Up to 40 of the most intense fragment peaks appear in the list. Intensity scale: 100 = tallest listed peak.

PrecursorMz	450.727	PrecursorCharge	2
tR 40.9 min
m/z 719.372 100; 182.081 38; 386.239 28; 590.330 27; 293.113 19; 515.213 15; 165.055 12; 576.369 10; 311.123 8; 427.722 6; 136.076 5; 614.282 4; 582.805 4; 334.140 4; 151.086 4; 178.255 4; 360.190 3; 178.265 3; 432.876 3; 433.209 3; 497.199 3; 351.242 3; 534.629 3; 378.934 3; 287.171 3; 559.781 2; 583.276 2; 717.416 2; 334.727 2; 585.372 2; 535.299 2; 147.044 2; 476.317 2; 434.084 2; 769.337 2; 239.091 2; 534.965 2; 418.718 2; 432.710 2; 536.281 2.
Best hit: KSAVGFEY
Match probability: 0.99
Other possibilities: n/a
Formula: C42H61N9O13
Matched intensity: 76%
Bonds covered: 4 of 7
Organism: Homo sapiens
Order not fixed by the main ion series: K1-A3, G5-F6
Peak assignments: 136.076 immonium Y, 182.081 y1, 287.171 b3, 293.113 y2-H2O, 311.123 y2, 334.140 int. GFE, 360.190 b7 2+, 386.239 b4, 433.209 int. VGFE, 497.199 y4-H2O, 515.213 y4, 590.330 b6, 614.282 y5, 719.372 b7

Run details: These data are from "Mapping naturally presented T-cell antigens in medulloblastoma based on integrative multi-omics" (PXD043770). The sample was taken from Homo sapiens. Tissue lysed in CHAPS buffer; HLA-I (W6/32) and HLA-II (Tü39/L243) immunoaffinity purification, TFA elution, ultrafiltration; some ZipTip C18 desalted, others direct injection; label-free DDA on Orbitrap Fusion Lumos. Sample details: material: brain tumor tissue; clinical group: medulloblastoma; extract: HLA class I immunoprecipitation (W6/32). No digest: the peptides were measured without adding a protease. Mass spectrometer Orbitrap Fusion Lumos, fragmentation CID.